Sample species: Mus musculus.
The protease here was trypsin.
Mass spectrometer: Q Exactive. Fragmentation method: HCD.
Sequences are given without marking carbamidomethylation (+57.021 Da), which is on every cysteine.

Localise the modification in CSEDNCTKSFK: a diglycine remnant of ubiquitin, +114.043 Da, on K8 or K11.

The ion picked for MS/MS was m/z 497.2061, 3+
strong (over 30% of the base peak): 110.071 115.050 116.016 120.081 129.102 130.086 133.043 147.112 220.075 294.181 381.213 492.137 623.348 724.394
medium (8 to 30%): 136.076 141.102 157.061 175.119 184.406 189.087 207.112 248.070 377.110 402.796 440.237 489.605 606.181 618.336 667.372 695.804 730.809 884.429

Take y1+ at 147.112, y2+ at 294.181 and y3+ at 381.213: this evidence fits K8 and not K11. The site is K8, and the peptide is written CSEDNCTK[GG]SFK.

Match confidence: high, 99%
Interpreted peaks: 120.081 F immonium, 129.102 y1-H2O+, 130.086 y1-NH3+, 133.043 a1+, 147.112 y1+, 220.075 a2+, 248.070 b2+, 294.181 y2+, 377.110 b3+, 381.213 y3+, 492.137 b4+, 606.181 b5+, 623.348 y4+, 724.394 y5+, 884.429 y6+